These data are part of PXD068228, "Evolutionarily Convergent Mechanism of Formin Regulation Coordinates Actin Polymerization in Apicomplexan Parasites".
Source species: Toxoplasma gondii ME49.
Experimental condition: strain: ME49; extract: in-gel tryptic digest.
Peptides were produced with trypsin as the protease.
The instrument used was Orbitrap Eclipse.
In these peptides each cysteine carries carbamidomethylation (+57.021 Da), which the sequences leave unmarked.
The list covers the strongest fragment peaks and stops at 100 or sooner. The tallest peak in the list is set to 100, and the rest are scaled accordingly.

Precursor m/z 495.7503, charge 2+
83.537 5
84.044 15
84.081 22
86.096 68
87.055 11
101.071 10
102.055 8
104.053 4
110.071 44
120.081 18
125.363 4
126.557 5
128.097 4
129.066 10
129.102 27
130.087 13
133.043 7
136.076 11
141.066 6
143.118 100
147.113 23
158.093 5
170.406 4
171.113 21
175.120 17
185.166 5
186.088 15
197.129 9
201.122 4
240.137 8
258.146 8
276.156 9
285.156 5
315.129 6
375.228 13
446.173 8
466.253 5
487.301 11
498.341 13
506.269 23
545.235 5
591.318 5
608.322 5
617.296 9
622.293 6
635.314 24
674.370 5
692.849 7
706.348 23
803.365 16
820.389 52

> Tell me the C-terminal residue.
Residue: lysine (K).

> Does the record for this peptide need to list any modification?
The answer is no.

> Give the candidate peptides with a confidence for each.
GLNAEMVEK (0.99)

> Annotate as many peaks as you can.
a_2+ (143.118); Imm-L/I (86.096); y_7+ (820.389); y_1-H2O+ (129.102); y_5+ (635.314); y_6+ (706.348); y_4+ (506.269); y_1+ (147.113); Imm-K-NH3 (84.081); b_2+ (171.113); y_7-NH3+ (803.365); Imm-E-H2O (84.044); internal NA (186.088); y_3+ (375.228); y_1-NH3+ (130.087); Imm-N (87.055); y_2+ (276.156); y_5-H2O+ (617.296); Imm-E (102.055); y_2-H2O+ (258.146); internal NAEM (446.173); internal NAE (315.129); b_3+ (285.156); internal NA-CO (158.093); Imm-M (104.053)

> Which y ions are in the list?
y1, y2, y3, y4, y5, y6 and y7.

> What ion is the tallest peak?
You are looking at a_2+ at m/z 143.118, which corresponds to the first 2 residues (GL), charge 1+, minus CO.

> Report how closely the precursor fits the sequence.
The deviation from the calculated m/z of 495.7499 is +0.9 ppm.